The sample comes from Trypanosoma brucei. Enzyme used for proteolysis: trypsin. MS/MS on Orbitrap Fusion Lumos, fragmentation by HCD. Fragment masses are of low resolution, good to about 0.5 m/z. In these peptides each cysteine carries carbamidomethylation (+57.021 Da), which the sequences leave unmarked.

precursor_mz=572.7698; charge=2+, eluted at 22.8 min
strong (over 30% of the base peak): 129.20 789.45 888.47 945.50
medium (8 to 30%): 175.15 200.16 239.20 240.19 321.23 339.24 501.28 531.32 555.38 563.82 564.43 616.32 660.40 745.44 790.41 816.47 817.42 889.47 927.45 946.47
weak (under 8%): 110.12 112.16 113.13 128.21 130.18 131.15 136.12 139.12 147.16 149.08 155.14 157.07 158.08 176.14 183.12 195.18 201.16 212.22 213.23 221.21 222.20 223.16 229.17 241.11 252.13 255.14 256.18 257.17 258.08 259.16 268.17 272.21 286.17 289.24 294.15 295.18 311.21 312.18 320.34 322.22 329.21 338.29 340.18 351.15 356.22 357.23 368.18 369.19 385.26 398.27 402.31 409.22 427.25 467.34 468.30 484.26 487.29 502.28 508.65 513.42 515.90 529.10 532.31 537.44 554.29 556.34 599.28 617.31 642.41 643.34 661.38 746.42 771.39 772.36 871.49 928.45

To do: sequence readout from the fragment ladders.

Given a precursor m/z of 572.7698 and a charge of 2+, the neutral mass equals 1143.525 Da.

Starting from water plus a proton (19.018), the y series reads from the C-terminus:
y1 175.15: +156.13 = R
y2 338.29: +163.14 = Y
y3 501.28: +162.99 = Y
y4 616.32: +115.04 = D
y5 745.44: +129.12 = E
y6 816.47: +71.03 = A
y7 945.50: +129.03 = E
From the last y ion up to MH+: 199.03 = a gap that fits A + K/Q (order open)

b series, N-terminal residue first, counted from a proton (1.007):
b2 200.16: +199.15 = a gap that fits A + K/Q (order open)
b3 329.21: +129.05 = E

These singly charged ions give only part of the sequence: [199.15 Da]EAEDYYR.

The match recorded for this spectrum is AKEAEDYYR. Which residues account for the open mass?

199.15 Da is AK, whose residues add up to 199.132.
Total: 1143.520 Da calculated, 1143.525 Da from the precursor.

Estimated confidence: firm, 99%
Peak assignments: 175.15: y1 | 338.29: y2 | 501.28: y3 | 616.32: y4 | 745.44: y5 | 816.47: y6 | 945.50: y7 | 200.16: b2 | 329.21: b3 | 321.23: y2-NH3 | 484.26: y3-NH3 | 927.45: y7-H2O | 183.12: b2-NH3 | 311.21: b3-H2O | 789.45: b7-H2O | 563.82: prec-H2O^2 | 136.12: Imm-Y | 502.28: y3 M+1 | 617.31: y4 M+1 | 746.42: y5 M+1 | 817.42: y6 M+1 | 946.47: y7 M+1